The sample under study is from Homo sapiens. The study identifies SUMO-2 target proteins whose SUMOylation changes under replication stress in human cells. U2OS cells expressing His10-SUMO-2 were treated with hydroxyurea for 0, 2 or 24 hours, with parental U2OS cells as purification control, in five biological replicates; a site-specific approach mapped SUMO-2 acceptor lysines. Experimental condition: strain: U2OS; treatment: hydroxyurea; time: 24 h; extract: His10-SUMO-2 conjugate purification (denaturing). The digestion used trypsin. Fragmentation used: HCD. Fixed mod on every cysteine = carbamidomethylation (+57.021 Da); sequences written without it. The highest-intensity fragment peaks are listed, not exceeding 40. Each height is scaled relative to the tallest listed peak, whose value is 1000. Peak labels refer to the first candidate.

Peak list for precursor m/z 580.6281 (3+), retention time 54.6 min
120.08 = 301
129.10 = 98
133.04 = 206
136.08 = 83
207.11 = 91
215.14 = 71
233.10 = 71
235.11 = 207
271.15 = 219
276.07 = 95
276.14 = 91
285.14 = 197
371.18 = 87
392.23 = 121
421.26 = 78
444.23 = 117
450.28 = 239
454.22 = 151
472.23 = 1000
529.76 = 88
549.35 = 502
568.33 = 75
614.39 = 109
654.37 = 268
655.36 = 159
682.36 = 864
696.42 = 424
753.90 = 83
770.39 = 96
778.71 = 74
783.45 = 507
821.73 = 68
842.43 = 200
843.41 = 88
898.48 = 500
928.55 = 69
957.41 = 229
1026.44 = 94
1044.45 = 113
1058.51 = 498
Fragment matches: y(3) 450.28, y(4) 549.35, y(5) 696.42, y(6) 783.45, y(6)(2+) 392.23, y(7) 898.48, y(8) 1058.51, y(8)(2+) 529.76, b(3) 371.18, b(4) 472.23, b(5)(2+) 285.14, b(6) 682.36, b(8) 957.41, b(9) 1044.45, y(1)-H2O 129.10, b(4)-H2O 454.22, b(5)-H2O(2+) 276.14, b(9)-H2O 1026.44, a(4) 444.23, a(6) 654.37, int(SF-CO) 207.11, int(SF) 235.11, int(CD) 276.07, immonium F 120.08, immonium C(cam) 133.04
Candidates, best first:
#1 [Carbamyl]-GRNTPLCDSFVFRK (0.99)
PTMs: carbamylation on the N-terminus
Chemical formula: C75H118N24O22S
Calculated mass: 1738.8573 Da
Share of listed intensity explained: 82%
Cleavages seen: 9 of 13
Species: Homo sapiens
Measured neutral mass: 1738.862 Da